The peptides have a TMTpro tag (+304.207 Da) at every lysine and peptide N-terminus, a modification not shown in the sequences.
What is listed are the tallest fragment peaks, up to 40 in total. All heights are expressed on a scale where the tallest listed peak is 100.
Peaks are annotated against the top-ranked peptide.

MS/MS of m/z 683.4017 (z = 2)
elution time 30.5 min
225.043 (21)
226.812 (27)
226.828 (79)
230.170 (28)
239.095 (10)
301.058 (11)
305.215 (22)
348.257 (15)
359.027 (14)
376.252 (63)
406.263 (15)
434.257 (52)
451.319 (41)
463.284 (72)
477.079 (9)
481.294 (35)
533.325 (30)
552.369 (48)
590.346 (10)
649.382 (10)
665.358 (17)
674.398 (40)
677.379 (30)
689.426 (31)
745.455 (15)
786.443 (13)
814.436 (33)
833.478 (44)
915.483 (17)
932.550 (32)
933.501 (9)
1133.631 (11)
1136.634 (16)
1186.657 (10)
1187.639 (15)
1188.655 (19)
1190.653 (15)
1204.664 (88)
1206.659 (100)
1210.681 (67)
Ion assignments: 451.319 [y1], 552.369 [y2], 689.426 [y3], 833.478 [y5], 932.550 [y6], 434.257 [b1], 533.325 [b2], 590.346 [b3], 677.379 [b4], 814.436 [b5], 915.483 [b6], 406.263 [a1], 649.382 [a4], 786.443 [a5], 674.398 [precursor-H2O²⁺], 305.215 [whole tag]
Plausible peptides:
- EVGSHTK	0.99
Mods: only the fixed ones
Formula: C47[13C]14H102N12[15N]4O18
Calculated monoisotopic mass: 1364.7909 Da
Error: -1.5 ppm
Explained intensity: 38%
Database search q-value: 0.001
Precursor neutral mass: 1364.789 Da

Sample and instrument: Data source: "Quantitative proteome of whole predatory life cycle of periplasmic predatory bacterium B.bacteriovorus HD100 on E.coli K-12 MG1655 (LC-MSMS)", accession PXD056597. Sample origin: Bdellovibrio bacteriovorus HD100. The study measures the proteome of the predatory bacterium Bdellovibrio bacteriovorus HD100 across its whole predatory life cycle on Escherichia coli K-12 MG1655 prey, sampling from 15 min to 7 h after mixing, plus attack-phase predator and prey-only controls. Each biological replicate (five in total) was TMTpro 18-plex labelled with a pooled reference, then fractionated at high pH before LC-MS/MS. Experimental condition: strain: HD100 and K-12 MG1655; material: cell pellet; genotype: wild type; medium: Ca/HEPES buffer. Proteolysis was carried out with trypsin. MS instrument: Orbitrap Fusion Lumos.